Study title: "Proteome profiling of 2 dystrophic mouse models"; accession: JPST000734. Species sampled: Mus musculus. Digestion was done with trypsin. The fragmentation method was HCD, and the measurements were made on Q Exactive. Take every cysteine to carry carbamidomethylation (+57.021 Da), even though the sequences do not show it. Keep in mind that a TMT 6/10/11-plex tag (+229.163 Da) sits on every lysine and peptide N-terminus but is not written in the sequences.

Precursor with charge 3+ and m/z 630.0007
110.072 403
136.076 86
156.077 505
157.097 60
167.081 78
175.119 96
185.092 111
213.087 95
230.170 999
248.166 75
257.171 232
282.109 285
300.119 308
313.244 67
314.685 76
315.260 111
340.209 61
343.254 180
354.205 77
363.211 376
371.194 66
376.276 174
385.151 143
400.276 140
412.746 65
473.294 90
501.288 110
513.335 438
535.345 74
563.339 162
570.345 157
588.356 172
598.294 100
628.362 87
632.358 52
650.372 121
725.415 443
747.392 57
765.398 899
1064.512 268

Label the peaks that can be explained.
{"y1 +H": 156.08, "y2 +K": 513.34, "y2^2": 257.17, "y3 +D": 628.36, "y3^2": 314.69, "y4 +P": 725.42, "y4^2": 363.21, "y5^2 +V": 412.75, "b1 +I": 343.25, "b2 +G": 400.28, "b3 +Y": 563.34, "b4 +S": 650.37, "b5 +D": 765.40, "b8 +PSD": 1064.51, "y4-18^2": 354.21, "b4-18": 632.36, "b5-18": 747.39, "a1": 315.26, "a3": 535.35, "int PS-28": 157.10, "int PS-18": 167.08, "int PS": 185.09, "int DP": 213.09, "int SDP-18": 282.11, "int SDP": 300.12, "int DK": 473.29, "int PDK": 570.35, "Imm-H": 110.07, "Imm-Y": 136.08, "cleaved tag": 230.17}

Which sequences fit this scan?
IGYSDPSDVPDKH
Estimated probability: 99%

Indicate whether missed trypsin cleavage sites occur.
1 skipped, after K12.

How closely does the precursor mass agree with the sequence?
The calculated m/z equals 629.9999; accordingly, the error equals +1.2 ppm.